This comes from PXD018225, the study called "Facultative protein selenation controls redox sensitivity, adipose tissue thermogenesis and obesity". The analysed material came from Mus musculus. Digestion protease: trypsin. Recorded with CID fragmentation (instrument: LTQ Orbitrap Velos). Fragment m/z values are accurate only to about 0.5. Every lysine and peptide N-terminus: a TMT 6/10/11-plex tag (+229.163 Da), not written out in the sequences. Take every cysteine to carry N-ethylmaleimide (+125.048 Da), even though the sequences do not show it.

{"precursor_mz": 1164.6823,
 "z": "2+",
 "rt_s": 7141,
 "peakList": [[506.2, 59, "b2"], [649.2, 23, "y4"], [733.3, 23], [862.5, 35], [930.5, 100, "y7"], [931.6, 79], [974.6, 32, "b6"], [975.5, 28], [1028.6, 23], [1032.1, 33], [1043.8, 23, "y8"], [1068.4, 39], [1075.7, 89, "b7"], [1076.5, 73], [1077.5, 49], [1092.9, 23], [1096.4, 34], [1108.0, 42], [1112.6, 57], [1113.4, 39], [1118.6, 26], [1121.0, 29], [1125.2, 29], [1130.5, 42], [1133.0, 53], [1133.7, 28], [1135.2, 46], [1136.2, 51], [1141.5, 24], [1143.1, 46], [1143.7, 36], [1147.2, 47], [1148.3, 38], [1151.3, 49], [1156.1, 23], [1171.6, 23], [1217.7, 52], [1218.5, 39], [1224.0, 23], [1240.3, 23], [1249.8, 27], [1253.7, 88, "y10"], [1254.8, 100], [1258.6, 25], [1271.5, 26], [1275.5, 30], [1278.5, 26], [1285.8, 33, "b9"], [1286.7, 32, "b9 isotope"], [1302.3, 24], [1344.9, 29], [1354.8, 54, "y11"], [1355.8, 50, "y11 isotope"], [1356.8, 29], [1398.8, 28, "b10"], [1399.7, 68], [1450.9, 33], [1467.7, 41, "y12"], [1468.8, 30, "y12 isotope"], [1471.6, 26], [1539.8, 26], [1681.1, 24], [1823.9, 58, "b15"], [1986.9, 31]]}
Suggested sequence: IYPEEITPLLPAISGEK (confidence 99%)
PTMs: only the fixed ones
Molecular formula: C103[13C]8H180N20[15N]2O31
Error: +4.6 ppm
Intensity explained: 29%
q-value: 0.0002
Protein: Ral GTPase-activating protein subunit alpha-2 (Ralgapa2, A3KGS3)
Position in protein: 186-202
Stretches of unproven order: I1-Y2, P3-E5, P8-L9, P11-I13, S14-G15, E16-K17